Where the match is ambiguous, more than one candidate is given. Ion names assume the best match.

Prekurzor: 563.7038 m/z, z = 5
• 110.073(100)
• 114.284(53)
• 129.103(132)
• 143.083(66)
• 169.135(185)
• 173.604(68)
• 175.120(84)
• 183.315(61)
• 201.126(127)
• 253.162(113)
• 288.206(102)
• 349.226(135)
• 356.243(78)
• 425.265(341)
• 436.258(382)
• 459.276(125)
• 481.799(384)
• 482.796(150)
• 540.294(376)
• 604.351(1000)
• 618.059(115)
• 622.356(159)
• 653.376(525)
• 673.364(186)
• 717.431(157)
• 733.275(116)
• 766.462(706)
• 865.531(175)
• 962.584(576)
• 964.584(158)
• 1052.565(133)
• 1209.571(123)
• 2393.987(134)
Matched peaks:
- 175.120: y1
- 288.206: y2
- 425.265: y3
- 540.294: y4
- 653.376: y5
- 766.462: y6
- 865.531: y7
- 962.584: y8
- 481.799: y8++
- 622.356: b6
- 436.258: b4-H2O
- 604.351: b6-H2O
- 717.431: b7-H2O
- 201.126: a2
- 110.073: Imm-H
Sequences that fit:
- EVKPPALSM[Oxidation]SNLHEATMPVLLDHLR, probability 55%
- EVKPPALSMSNLHEATM[Oxidation]PVLLDHLR, probability 35%
Localization is not certain.
Protein: Protein FAM13C (FAM13C, Q8NE31)
Position in protein: 495-519

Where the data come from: Material from Homo sapiens was analysed. The digest was prepared with trypsin. Fragmentation type: HCD.